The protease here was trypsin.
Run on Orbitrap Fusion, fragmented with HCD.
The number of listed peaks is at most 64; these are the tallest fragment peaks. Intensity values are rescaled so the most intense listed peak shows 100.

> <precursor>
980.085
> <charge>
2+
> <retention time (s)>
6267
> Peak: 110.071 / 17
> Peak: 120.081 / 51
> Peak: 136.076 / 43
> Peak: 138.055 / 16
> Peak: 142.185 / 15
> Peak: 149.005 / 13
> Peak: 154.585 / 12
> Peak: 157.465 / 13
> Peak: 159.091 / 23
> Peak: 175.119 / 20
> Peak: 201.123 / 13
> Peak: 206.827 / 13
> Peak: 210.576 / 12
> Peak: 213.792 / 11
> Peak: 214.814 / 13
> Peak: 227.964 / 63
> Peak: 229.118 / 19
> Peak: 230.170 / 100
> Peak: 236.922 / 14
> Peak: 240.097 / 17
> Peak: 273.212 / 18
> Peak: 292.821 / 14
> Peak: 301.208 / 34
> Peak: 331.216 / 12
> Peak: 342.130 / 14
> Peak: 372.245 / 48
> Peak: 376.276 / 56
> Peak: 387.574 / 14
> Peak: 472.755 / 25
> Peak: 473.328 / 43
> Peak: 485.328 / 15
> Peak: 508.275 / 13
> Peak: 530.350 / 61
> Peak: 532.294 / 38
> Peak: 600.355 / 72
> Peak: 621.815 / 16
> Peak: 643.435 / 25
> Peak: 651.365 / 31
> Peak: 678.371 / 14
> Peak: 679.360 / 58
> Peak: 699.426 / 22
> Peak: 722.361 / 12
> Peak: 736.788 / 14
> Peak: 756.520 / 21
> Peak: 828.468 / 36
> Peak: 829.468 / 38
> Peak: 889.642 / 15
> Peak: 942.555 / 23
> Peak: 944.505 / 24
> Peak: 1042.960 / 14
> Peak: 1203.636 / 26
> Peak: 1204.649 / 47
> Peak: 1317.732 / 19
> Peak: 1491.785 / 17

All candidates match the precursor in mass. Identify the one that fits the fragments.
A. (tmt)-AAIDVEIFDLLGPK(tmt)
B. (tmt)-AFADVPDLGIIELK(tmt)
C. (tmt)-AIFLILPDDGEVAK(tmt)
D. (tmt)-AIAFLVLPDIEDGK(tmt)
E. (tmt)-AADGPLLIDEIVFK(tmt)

A, that is, (tmt)-AAIDVEIFDLLGPK(tmt). b and y ions matched in the spectrum: 11 for A, 2 for B, 2 for C, 3 for D and 3 for E.

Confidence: 0.99
Ion assignments:
- 230.170: tag ion
- 600.355: b4
- 530.350: y3
- 376.276: y1
- 120.081: F immonium
- 372.245: b2
- 473.328: y2
- 829.468: b6 isotope
- 828.468: b6
- 301.208: b1
- 643.435: y4
- 699.426: b5
- 756.520: y5
- 273.212: a1
- 485.328: b3